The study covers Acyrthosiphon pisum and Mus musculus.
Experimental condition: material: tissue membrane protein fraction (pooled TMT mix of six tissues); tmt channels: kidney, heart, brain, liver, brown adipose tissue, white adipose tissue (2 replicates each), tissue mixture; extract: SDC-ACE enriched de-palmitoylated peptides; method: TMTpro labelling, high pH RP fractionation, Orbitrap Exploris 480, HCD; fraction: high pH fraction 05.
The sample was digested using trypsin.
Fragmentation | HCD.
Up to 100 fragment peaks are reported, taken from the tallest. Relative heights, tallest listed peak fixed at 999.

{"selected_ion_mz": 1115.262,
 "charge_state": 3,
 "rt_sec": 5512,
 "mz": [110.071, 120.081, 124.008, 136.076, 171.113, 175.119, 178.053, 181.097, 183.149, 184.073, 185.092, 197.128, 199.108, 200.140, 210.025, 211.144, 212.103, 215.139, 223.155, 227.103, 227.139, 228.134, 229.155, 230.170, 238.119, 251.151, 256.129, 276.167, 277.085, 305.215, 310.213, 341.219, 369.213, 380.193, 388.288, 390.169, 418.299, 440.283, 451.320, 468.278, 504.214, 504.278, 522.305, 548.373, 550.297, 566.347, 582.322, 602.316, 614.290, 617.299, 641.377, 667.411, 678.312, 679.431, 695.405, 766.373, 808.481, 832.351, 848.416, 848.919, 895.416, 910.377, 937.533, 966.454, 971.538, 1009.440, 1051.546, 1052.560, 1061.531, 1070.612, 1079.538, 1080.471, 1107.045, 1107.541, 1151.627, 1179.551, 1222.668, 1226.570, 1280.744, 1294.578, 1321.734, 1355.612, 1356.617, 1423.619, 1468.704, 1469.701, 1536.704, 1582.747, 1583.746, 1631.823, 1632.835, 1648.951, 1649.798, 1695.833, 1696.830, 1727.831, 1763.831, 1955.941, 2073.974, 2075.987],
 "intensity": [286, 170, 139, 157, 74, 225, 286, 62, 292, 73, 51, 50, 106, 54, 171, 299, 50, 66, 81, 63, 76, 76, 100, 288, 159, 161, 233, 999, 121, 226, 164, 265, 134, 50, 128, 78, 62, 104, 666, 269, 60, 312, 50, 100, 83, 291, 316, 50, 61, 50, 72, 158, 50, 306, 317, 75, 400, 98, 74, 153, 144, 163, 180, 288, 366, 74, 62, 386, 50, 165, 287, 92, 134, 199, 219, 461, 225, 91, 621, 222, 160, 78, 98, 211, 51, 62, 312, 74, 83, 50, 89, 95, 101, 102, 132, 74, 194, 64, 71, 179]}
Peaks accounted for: [(451.320, "y1"), (566.347, "y2"), (679.431, "y3"), (808.481, "y4"), (971.538, "y5"), (1070.612, "y6"), (1280.744, "y8"), (1648.951, "y12"), (251.151, "b2"), (380.193, "b3"), (550.297, "b5"), (766.373, "b7"), (895.416, "b8"), (966.454, "b9"), (1079.538, "b10"), (1226.570, "b11"), (1355.612, "b12"), (678.312, "b12²⁺"), (1468.704, "b13"), (1582.747, "b14"), (1695.833, "b15"), (848.416, "b15²⁺"), (1061.531, "b10-H2O"), (1631.823, "b15-CH4SO"), (223.155, "a2"), (522.305, "a5"), (1051.546, "a10"), (238.119, "internal PTG-H2O"), (256.129, "internal PTG"), (310.213, "internal PIV"), (341.219, "internal LNL"), (369.213, "internal LPTG"), (390.169, "internal IM(+15.99)E"), (504.214, "internal M(+15.99)ELN"), (602.316, "internal PIVYE"), (110.071, "imm(H)"), (136.076, "imm(Y)"), (305.215, "cleaved tag"), (1356.617, "b12 iso1"), (1469.701, "b13 iso1"), (1583.746, "b14 iso1"), (1632.835, "b15-CH4SO iso1"), (1696.830, "b15 iso1")]
Top hit: HLEGLSEEAIM(+15.99)ELNLPTGIPIVYELDK(+304.21) (very strong, 99%)
Modifications: oxidation on M11 and a TMTpro tag on K27; Chemical formula: C144[13C]7H244N32[15N]2O48S; Monoisotopic mass: 3342.7594 Da; Bonds covered: 19 of 26; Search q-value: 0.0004; Source protein: Phosphoglycerate mutase 1 (Pgam1, Q9DBJ1); Neutral mass: 3342.764 Da